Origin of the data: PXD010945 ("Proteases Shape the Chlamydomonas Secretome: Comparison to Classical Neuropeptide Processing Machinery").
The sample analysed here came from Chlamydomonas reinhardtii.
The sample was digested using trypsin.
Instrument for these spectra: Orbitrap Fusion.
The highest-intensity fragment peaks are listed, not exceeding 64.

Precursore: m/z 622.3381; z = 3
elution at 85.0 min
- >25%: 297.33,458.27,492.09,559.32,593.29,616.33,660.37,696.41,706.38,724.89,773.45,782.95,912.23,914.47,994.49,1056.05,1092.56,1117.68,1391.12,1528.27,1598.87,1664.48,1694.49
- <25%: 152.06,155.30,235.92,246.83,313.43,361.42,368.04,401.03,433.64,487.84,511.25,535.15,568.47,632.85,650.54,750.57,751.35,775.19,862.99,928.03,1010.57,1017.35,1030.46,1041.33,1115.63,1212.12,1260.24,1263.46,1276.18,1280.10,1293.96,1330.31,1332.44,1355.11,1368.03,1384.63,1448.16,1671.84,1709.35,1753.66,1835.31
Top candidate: KTSLEFTGEVLTTPVSR
Chance of being right: 0.90
Competing matches: nothing close
PTMs: none
Chemical formula: C82H137N21O28
Intensity explained: 21%
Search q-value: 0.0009
Species: Chlamydomonas reinhardtii
Neutral mass: 1863.992 Da
Order not shown by the fragments: K1-F6, T7-V10, P14-R17
Peak assignments: [(458.27, "y4"), (559.32, "y5"), (616.33, "prec-H2O+++"), (660.37, "y6"), (706.38, "b6"), (773.45, "y7"), (1092.56, "b10")]